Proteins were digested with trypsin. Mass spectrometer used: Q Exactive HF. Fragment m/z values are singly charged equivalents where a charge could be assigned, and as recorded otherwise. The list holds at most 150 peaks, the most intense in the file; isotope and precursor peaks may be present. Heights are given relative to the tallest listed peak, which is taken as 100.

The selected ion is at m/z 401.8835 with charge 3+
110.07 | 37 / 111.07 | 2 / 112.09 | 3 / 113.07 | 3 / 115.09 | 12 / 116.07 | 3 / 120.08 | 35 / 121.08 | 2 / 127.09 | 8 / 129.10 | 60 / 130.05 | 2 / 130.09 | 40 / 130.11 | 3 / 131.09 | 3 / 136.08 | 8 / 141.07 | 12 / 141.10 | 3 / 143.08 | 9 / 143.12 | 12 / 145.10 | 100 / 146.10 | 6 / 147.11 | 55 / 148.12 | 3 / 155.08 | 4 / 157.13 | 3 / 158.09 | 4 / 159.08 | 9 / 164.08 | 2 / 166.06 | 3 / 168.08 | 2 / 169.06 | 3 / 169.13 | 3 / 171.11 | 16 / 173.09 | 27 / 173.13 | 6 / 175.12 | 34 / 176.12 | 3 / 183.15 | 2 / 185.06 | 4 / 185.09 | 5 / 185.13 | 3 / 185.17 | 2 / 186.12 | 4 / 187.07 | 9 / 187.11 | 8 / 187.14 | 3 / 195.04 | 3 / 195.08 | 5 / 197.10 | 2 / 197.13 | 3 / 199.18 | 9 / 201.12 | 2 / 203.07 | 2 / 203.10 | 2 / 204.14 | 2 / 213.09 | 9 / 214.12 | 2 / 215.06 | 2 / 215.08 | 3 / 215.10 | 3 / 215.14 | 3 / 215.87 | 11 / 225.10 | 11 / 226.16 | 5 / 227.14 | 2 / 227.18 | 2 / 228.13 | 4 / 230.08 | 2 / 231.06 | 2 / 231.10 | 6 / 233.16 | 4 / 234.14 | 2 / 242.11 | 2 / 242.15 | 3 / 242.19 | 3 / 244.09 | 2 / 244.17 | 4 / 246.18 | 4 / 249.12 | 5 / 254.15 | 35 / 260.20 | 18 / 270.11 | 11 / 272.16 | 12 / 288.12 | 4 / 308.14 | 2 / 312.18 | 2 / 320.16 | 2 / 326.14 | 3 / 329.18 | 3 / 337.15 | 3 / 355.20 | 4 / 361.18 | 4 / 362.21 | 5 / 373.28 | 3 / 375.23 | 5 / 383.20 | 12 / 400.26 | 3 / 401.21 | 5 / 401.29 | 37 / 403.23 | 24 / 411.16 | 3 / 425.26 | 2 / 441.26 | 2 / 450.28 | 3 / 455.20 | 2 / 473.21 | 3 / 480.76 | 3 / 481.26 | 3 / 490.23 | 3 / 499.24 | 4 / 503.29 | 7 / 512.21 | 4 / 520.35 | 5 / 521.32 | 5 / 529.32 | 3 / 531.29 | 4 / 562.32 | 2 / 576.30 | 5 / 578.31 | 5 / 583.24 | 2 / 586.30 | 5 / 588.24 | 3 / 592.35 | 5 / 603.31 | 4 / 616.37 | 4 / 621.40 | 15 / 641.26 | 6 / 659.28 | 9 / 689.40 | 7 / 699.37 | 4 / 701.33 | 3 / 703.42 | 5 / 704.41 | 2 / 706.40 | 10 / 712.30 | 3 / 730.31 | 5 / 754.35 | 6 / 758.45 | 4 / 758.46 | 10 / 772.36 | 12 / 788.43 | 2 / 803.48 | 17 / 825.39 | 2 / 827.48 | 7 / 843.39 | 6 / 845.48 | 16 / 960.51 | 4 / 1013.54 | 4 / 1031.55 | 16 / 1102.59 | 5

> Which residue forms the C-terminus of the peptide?
Lysine, symbol K.

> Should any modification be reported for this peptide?
None.

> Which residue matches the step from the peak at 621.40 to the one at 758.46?
Observed difference: 137.06. Matching residue: histidine (H). Residue mass: 137.06.

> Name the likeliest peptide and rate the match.
TAADSHTFLLK, near certain, 99%

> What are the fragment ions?
H immonium: 110.07
H immonium M+1: 111.07
internal AA-CO: 115.09
F immonium: 120.08
F immonium M+1: 121.08
y1-H2O: 129.10
y1-NH3: 130.09
y1-H2O M+1: 130.11
y1-NH3 M+1: 131.09
internal AA: 143.08
a2: 145.10
a2 M+1: 146.10
y1: 147.11
y1 M+1: 148.12
b2-H2O: 155.08
internal AD-CO: 159.08
b2: 173.09
internal DS-H2O: 185.06
internal AD: 187.07
y3^2: 187.14
internal SH-CO: 197.10
internal LL-CO: 199.18
internal DS: 203.07
internal SH: 225.10
internal LL: 227.18
y2-H2O: 242.19
internal TF: 249.12
y2: 260.20
internal SHT-H2O: 308.14
internal SHT: 326.14
internal TFL: 362.21
y3: 373.28
internal ADSH: 411.16
y8^2: 480.76
y8^2 M+1: 481.26
y4: 520.35
b6: 583.24
y5: 621.40
y6: 758.46
y7-H2O: 827.48
y7: 845.48
y8: 960.51
y9-H2O: 1013.54
y9: 1031.55
y10: 1102.59

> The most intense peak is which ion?
Ion a2 is the peak at m/z 145.10: the first 2 residues (TA), charge 1+, minus CO.

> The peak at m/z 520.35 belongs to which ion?
m/z 520.35 is y4: the last 4 residues (FLLK), charge 1+.

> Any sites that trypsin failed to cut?
No missed cleavages.

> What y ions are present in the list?
y1, y2, y3, y4, y5, y6, y7, y8, y9 and y10.